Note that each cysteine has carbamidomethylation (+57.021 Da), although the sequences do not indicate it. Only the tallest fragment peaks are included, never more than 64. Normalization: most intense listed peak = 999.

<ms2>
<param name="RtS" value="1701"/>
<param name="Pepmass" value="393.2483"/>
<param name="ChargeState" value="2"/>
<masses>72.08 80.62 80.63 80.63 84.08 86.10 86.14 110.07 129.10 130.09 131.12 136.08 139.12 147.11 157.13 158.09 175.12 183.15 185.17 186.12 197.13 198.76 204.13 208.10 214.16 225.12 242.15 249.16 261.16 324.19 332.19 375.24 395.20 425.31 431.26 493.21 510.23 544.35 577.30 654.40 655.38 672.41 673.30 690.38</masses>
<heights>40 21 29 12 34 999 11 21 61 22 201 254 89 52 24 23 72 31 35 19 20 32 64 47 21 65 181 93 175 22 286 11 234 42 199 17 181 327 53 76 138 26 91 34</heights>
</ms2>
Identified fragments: 72.08 -> V immonium; 84.08 -> K-NH3 immonium; 86.10 -> L/I immonium; 129.10 -> y1-H2O; 130.09 -> y1-NH3; 147.11 -> y1; 186.12 -> y2-H2O; 204.13 -> y2; 214.16 -> a2; 225.12 -> b2-NH3; 242.15 -> b2; 261.16 -> y3; 332.19 -> y4; 431.26 -> y5; 544.35 -> y6; 655.38 -> y7-NH3; 672.41 -> y7
Peptide matches:
  LQIVAGGK, secure
Modified residues: none; Monoisotopic mass: 784.4807 Da; Measured neutral mass: 784.482 Da

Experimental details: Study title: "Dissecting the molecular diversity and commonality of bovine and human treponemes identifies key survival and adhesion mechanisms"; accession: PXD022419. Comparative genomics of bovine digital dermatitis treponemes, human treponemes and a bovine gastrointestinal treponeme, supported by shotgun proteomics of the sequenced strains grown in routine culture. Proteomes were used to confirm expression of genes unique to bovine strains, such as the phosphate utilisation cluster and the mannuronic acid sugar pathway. Sample conditions: organism: Treponema phagedenis; material: cell pellet. Proteolysis was carried out with trypsin. Instrument of acquisition: Q Exactive.